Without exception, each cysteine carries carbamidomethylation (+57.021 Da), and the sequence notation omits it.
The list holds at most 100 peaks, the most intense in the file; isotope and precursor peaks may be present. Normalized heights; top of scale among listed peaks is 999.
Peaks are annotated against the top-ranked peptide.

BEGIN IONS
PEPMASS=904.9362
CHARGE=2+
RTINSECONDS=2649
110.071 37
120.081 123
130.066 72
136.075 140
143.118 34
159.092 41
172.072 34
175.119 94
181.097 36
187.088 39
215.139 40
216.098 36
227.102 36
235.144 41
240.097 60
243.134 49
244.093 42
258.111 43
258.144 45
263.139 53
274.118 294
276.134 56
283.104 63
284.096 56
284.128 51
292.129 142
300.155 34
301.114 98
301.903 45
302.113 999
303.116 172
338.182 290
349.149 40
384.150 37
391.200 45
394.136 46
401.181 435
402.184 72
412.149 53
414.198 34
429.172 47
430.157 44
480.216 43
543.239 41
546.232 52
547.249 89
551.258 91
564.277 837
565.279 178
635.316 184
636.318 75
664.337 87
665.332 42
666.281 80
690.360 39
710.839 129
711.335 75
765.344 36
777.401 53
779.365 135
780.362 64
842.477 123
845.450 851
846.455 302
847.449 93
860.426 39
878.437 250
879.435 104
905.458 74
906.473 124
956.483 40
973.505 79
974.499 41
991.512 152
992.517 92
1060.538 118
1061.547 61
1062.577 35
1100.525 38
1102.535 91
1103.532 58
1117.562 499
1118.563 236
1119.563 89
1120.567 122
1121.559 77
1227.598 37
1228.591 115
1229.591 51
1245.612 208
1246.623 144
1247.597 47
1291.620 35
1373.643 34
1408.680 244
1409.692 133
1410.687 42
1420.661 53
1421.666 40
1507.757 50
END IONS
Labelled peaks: 136.08 -> Imm-Y, 159.09 -> Imm-W, 175.12 -> y1, 216.10 -> internal SQ, 227.10 -> internal PE, 235.14 -> internal VY-CO, 263.14 -> internal VY, 274.12 -> a2, 292.13 -> internal YQ, 302.11 -> b2, 303.12 -> b2 iso1, 338.18 -> y2, 349.15 -> internal YQG, 391.20 -> internal VYQ, 401.18 -> b3, 402.18 -> b3 iso1, 546.23 -> b4-H2O, 547.25 -> y4-NH3, 564.28 -> y4, 565.28 -> y4 iso1, 635.32 -> y5, 636.32 -> y5 iso1, 845.45 -> y7, 846.46 -> y7 iso1, 956.48 -> y8-NH3, 973.51 -> y8, 1060.54 -> y9, 1061.55 -> y9 iso1, 1100.53 -> y10-NH3, 1117.56 -> y10, 1118.56 -> y10 iso1, 1119.56 -> y10 iso2, 1120.57 -> y10 iso3, 1228.59 -> y11-NH3, 1229.59 -> y11-NH3 iso1, 1408.68 -> y12, 1409.69 -> y12 iso1, 1410.69 -> y12 iso2, 1507.76 -> y13
What it could be:
* DWVYQGSQPLAPEYR 99%
PTMs: none | Matched intensity: 64% | Backbone bonds with an ion: 10 of 14 | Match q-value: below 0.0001 | Measured neutral mass: 1807.858 Da | Residues whose order the peaks leave open: D1-W2, Y4-Q5, P9-L10, P12-E13

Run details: Digest: trypsin. MS instrument: Q Exactive | fragmentation: HCD.